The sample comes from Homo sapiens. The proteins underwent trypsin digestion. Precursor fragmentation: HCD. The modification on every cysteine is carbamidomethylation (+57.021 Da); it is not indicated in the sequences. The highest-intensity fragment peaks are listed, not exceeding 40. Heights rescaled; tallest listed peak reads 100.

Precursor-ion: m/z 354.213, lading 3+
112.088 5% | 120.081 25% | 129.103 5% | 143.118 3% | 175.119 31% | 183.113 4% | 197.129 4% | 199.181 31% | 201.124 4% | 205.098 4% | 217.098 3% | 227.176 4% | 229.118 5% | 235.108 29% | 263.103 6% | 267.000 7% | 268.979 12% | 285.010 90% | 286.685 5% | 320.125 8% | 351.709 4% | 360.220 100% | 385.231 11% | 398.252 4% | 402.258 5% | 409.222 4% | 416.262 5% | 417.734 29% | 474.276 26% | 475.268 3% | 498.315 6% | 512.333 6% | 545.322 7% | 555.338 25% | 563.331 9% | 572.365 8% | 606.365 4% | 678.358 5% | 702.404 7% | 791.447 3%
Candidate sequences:
1. LIDFGLARR, leaning
2. IIDFGLARR, doubtful
Observed mass: 1059.617 Da
Annotated peaks (first sequence): 112.09 imm R-NH3, 120.08 imm F, 175.12 y1+, 199.18 a2+, 201.12 int ID-CO, 205.10 int FG, 227.18 b2+, 229.12 int ID, 235.11 int DF-CO, 263.10 int DF, 286.69 y5++, 320.13 int DFG, 351.71 y6-NH3++, 360.22 y6++, 385.23 y3-NH3+, 398.25 int GLAR, 402.26 y3+, 409.22 y7-NH3++, 417.73 y7++, 474.28 y8++, 498.32 y4-NH3+, 555.34 y5-NH3+, 572.37 y5+, 702.40 y6-NH3+